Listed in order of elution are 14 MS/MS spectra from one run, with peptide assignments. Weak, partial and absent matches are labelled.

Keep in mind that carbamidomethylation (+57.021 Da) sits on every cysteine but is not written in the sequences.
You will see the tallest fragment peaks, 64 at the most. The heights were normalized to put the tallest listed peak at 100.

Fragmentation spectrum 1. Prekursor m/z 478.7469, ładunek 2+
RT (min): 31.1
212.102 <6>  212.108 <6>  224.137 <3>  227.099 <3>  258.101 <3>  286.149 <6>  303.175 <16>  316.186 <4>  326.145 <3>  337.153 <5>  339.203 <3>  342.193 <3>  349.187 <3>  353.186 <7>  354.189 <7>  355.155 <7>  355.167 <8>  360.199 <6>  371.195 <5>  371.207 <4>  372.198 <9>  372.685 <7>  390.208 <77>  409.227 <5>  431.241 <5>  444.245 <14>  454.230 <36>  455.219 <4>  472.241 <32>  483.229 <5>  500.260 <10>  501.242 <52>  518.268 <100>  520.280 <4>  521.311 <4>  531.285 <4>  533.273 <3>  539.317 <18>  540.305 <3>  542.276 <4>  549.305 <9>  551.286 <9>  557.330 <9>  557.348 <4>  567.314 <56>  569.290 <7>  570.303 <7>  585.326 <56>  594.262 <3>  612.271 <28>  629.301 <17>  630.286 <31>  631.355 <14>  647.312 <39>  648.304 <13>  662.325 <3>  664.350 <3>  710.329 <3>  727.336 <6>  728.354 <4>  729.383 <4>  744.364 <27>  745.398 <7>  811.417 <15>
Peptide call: GGPNISAANR [moderate]
Identified fragments: [(212.102, "b3"), (326.145, "b4"), (360.199, "y3"), (431.241, "y4"), (500.260, "y5-H2O"), (501.242, "y5-NH3"), (518.268, "y5"), (631.355, "y6"), (745.398, "y7")]

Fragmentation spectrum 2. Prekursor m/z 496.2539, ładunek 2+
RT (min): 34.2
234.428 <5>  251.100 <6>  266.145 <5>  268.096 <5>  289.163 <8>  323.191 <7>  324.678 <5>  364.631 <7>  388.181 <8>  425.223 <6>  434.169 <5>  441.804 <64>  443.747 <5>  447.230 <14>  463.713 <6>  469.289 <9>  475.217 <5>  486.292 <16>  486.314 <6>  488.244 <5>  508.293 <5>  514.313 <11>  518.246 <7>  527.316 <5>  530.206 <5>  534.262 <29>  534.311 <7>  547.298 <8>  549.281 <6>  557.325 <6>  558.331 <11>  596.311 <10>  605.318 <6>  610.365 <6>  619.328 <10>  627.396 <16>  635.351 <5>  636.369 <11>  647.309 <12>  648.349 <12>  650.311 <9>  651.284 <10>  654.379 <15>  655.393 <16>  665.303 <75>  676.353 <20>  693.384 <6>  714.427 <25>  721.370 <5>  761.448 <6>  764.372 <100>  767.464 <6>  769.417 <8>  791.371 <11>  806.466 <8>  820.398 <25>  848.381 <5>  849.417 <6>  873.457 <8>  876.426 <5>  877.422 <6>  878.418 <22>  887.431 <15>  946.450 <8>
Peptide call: NIVMSQSGR [high]
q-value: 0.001
Identified fragments: [(434.169, "internal-MSQS"), (447.230, "y4"), (534.262, "y5"), (665.303, "y6"), (764.372, "y7")]

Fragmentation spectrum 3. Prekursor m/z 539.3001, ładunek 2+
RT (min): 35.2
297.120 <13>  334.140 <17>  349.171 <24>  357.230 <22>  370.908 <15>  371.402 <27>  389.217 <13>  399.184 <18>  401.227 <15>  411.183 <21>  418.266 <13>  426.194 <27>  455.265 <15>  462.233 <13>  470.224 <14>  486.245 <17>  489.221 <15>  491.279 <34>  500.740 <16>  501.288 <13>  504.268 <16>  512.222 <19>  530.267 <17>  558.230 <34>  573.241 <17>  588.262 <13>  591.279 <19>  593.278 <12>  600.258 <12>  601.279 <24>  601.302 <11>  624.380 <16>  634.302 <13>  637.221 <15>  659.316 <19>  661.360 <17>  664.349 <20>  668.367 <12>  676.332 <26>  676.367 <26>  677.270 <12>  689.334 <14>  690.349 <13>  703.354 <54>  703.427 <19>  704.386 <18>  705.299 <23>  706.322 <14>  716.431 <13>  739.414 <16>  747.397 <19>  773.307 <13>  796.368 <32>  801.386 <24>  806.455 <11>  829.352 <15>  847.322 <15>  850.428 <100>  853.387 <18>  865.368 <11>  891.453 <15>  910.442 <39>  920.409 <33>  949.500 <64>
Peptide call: not identified

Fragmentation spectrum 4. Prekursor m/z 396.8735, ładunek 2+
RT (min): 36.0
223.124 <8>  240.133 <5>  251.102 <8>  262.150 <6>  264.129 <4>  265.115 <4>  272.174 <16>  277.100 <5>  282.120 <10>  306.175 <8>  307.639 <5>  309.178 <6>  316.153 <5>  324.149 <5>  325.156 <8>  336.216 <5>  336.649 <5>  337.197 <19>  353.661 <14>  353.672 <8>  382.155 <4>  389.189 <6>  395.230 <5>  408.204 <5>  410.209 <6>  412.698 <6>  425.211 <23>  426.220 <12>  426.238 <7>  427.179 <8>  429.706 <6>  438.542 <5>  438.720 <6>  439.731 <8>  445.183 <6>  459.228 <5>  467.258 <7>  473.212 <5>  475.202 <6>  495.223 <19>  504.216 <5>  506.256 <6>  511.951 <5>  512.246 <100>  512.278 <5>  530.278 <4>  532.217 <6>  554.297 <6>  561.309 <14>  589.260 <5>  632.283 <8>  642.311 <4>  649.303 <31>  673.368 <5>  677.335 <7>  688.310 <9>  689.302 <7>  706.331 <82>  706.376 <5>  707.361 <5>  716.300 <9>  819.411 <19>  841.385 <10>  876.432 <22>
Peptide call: no confident match

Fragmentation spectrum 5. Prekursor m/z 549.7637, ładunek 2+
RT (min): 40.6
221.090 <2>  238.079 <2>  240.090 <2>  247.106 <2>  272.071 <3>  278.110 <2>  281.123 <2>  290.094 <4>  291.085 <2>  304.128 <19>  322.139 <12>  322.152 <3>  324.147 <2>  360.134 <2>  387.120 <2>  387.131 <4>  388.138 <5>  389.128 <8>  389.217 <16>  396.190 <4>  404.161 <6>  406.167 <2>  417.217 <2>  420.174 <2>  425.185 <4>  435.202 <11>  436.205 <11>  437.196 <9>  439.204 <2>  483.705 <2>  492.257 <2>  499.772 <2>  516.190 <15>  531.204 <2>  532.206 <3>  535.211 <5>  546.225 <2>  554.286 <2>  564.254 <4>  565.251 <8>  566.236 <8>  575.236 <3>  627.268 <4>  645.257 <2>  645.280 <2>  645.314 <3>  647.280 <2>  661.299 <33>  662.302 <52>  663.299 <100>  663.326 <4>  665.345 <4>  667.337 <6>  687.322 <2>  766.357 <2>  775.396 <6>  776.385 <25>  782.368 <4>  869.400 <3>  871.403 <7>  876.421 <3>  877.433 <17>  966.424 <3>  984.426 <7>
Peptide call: no reliable match

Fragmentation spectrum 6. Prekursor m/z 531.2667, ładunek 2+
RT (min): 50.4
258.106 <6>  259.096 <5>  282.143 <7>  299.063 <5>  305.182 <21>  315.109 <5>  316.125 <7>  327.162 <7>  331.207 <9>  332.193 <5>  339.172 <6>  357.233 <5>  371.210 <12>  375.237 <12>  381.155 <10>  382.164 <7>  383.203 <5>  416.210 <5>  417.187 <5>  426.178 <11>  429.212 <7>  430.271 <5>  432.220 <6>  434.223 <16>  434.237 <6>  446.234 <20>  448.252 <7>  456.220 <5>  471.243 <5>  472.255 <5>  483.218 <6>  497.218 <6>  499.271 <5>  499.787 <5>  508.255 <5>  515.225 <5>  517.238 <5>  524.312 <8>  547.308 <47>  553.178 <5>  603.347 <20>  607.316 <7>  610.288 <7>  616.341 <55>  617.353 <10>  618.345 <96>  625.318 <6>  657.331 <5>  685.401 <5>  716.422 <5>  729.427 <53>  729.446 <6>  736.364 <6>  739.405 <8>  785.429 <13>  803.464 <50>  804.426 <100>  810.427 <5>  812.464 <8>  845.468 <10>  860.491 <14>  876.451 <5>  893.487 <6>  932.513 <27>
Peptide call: EQWALESAK [high]
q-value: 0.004
Identified fragments: [(258.106, "b2"), (305.182, "y3"), (371.210, "internal-WAL"), (416.210, "y4-H2O"), (426.178, "b3-H2O"), (434.223, "y4"), (497.218, "b4-H2O"), (515.225, "b4"), (547.308, "y5"), (618.345, "y6"), (804.426, "y7")]

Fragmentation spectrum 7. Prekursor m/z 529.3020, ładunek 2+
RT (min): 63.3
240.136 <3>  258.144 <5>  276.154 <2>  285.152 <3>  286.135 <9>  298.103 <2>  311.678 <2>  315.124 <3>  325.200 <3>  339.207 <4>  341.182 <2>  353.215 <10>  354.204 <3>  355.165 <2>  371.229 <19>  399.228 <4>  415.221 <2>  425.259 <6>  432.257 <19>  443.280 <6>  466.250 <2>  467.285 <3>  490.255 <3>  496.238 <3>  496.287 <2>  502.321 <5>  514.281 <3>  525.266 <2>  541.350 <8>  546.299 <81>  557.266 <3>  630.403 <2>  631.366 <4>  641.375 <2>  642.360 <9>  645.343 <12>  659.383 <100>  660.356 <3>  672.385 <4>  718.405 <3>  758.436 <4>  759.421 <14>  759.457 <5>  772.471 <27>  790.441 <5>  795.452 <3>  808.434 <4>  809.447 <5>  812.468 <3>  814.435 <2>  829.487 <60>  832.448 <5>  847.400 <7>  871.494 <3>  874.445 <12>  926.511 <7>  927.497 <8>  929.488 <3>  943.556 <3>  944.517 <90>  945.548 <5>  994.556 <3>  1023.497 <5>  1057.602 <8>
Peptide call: GDIIQVERK [low]
Identified fragments: [(258.144, "a3"), (286.135, "b3"), (371.229, "a4"), (399.228, "b4"), (432.257, "y3"), (443.280, "y7++"), (641.375, "y5-H2O"), (642.360, "y5-NH3"), (659.383, "y5"), (772.471, "y6"), (1057.602, "precursor")]
Looks chimeric with: AIDSMVPIGR, 2+, precursor 529.78. Ions: y5 541.350, y6 672.385, y7 759.421, y8 874.445

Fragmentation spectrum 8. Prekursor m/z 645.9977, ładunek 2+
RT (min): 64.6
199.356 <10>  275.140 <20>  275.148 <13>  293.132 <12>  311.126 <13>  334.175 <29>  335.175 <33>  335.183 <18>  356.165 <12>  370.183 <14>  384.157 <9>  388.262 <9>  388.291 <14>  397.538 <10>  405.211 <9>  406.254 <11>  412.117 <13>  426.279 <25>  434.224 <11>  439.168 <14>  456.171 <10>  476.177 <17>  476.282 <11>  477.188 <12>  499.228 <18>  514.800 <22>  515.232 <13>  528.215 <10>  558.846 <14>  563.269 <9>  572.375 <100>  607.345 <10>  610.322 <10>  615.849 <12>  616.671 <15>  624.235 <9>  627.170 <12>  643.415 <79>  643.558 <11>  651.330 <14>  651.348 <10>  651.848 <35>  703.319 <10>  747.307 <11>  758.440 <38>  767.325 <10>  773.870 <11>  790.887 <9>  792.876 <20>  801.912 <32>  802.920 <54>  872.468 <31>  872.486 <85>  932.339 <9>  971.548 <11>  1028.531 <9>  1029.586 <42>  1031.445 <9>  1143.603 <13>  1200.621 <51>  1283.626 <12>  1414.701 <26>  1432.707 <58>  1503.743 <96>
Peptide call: unassigned

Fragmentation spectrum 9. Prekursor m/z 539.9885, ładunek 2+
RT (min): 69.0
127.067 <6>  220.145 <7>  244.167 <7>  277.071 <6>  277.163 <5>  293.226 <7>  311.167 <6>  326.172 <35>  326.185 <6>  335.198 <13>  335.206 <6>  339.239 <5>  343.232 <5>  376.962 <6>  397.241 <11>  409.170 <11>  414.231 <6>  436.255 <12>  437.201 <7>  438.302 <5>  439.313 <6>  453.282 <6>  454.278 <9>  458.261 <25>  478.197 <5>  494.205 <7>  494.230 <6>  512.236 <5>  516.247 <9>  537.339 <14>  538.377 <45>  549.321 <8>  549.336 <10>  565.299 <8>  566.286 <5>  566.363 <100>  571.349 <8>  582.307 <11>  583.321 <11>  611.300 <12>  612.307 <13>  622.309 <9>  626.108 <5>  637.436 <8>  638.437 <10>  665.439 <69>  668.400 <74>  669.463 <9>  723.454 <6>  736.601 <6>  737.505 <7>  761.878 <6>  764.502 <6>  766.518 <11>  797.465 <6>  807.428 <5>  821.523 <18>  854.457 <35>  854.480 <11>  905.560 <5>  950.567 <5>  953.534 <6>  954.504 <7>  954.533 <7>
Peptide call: not identified

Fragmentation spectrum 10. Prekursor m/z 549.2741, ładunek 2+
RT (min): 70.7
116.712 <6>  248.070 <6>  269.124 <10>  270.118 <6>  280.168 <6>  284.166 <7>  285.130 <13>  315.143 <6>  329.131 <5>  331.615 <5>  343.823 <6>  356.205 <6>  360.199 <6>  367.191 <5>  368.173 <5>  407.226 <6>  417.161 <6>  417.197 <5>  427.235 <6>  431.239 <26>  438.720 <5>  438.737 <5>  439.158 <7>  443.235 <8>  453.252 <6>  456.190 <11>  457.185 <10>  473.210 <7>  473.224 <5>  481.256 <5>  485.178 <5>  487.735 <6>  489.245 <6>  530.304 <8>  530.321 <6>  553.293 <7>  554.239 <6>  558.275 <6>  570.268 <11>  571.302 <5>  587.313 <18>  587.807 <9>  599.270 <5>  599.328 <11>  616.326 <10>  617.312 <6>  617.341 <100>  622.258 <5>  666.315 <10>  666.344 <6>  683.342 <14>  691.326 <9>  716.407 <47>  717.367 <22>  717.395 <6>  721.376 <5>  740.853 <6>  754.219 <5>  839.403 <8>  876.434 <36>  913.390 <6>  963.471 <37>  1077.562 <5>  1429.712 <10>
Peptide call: unknown

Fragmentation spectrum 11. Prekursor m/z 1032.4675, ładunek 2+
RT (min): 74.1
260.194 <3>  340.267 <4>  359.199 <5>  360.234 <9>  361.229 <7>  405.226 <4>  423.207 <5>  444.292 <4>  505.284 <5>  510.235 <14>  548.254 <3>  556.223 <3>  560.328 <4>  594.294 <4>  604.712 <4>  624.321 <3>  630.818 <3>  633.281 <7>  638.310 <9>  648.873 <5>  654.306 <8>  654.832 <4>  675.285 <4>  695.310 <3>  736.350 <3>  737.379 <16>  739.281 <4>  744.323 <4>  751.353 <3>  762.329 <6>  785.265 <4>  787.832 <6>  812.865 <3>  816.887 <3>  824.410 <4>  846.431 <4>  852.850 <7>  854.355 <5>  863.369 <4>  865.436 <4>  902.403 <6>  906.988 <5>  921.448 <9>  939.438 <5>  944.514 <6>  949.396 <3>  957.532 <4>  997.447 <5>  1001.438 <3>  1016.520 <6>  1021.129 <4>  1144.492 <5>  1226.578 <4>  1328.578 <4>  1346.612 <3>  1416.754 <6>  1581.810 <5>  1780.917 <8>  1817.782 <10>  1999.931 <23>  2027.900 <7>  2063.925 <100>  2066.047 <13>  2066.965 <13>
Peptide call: GDTTRHGHSGHGQSTQTGSR [low]
Identified fragments: [(736.350, "y7"), (921.448, "y9"), (1328.578, "b13"), (2063.925, "precursor")]

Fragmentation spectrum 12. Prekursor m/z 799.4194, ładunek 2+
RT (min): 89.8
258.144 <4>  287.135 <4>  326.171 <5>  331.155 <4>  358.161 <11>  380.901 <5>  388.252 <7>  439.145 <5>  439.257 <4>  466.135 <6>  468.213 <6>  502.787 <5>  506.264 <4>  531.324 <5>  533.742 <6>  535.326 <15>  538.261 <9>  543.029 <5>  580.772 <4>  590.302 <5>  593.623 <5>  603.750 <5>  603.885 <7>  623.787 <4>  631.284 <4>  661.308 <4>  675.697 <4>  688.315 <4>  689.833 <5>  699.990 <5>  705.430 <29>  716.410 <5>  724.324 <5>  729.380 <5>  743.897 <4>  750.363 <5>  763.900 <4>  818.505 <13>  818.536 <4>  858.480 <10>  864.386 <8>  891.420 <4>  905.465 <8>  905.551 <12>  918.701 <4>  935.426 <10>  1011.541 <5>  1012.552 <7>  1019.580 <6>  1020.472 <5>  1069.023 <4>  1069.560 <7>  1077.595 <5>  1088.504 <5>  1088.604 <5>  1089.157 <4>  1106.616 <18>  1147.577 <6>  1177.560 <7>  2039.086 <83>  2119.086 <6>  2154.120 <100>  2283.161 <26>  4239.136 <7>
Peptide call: no peptide assigned

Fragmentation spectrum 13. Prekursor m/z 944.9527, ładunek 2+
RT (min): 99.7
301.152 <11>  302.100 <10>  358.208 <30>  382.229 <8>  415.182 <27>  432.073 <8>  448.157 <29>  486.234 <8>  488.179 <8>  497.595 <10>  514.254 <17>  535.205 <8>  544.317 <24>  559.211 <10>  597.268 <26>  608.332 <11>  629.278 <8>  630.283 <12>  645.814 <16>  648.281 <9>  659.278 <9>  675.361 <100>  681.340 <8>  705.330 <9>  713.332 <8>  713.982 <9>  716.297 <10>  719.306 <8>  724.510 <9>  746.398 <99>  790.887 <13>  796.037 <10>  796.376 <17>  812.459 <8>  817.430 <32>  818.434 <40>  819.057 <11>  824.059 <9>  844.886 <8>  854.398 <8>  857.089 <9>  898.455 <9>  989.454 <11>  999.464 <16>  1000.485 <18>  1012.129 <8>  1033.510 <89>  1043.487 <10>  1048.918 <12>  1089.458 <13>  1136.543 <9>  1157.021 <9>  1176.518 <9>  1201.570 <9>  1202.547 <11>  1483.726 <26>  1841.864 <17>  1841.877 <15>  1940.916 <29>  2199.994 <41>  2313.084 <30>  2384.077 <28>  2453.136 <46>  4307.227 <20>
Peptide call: no peptide assigned

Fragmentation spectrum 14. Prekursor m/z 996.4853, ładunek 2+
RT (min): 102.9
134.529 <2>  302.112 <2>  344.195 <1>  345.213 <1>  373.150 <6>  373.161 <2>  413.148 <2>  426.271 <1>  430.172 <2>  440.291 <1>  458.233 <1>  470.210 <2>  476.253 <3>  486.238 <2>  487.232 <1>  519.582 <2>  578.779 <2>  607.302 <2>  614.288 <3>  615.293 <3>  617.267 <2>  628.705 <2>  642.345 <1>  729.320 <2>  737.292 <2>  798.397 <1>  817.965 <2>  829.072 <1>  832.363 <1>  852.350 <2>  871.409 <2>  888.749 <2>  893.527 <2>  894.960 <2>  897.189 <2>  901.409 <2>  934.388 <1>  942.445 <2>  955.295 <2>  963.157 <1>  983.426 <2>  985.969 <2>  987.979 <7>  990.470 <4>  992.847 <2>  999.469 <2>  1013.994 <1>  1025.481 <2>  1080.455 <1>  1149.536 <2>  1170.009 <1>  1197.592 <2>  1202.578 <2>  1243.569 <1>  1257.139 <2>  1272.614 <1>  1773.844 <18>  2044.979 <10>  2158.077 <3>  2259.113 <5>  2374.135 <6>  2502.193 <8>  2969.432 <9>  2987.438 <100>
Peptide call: not identified

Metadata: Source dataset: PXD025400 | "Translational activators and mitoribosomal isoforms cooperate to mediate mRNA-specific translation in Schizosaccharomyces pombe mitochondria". The sample originates from Schizosaccharomyces pombe 927. The study identifies translational activators (Cbp7, Cbp8) and partners controlling Cytb and Cox1 synthesis in fission yeast mitochondria. cMyc-tagged Cbp7, Mrh5 and Ppr4 were immunoprecipitated from mitochondrial extracts, with an untagged wild type as control, and co-purifying proteins were identified by LC-MS/MS. Sample details: material: mitochondria; extract: anti-cMyc immunoprecipitate. Cleaved with trypsin. Acquisition was done on timsTOF Pro.